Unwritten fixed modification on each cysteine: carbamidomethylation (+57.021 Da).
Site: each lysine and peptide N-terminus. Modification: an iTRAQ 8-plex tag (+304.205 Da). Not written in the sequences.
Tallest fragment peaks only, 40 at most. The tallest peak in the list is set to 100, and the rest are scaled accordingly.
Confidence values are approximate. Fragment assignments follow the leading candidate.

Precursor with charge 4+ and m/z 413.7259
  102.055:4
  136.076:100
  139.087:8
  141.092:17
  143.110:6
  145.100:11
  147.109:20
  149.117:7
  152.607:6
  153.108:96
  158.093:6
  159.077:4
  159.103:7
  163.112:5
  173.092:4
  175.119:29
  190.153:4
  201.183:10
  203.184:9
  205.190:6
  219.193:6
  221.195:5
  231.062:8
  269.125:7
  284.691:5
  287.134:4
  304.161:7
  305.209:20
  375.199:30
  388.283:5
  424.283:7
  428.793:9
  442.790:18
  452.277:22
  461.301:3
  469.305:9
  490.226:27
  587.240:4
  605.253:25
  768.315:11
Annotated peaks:
  175.119 y1 +R
  304.161 y2 +E
  375.199 y3 +A
  490.226 y4 +D
  605.253 y5 +D
  768.315 y6 +Y
  452.277 b1 +F
  442.790 b2++ +K
  158.093 y1-NH3
  287.134 y2-NH3
  587.240 y5-H2O
  424.283 a1
  231.062 internal-DD
  102.055 Imm-E
  136.076 Imm-Y
Likeliest peptide: FKYDDAER
Confidence: firm, 99%
Modifications: only the fixed ones; Monoisotopic mass: 1650.8827 Da; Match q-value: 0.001; Stretches of unproven order: none

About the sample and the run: Taxon: Capra hircus. The sample: strain: Anhui white goat; material: ovary; itraq mix: prepubertal and pubertal ovaries. The peptides come from proteins digested with trypsin. Source instrument: Q Exactive HF.